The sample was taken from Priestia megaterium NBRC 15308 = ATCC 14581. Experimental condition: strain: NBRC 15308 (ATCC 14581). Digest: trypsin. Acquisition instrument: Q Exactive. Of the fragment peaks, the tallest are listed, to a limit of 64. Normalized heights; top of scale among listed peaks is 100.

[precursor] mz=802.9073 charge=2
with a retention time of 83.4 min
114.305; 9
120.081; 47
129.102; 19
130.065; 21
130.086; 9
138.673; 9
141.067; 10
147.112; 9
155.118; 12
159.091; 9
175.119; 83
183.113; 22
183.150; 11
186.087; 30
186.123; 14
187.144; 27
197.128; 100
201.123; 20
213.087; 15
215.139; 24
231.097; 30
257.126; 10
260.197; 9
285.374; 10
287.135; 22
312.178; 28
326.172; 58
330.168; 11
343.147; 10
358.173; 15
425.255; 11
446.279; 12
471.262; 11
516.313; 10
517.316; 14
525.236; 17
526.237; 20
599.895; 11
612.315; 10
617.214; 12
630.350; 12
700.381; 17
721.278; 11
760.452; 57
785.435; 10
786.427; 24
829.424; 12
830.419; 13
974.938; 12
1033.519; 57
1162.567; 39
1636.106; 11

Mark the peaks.
120.081	immonium F
175.119	y1
187.144	a2
197.128	b2-H2O
213.087	internal TE-H2O
215.139	b2
231.097	internal TE
312.178	y2
326.172	b3-H2O
330.168	internal TEV
425.255	y3
700.381	y5
829.424	y6
1033.519	y8
1162.567	y9

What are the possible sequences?
1. LTEVEGFEQFLHR, probability 0.99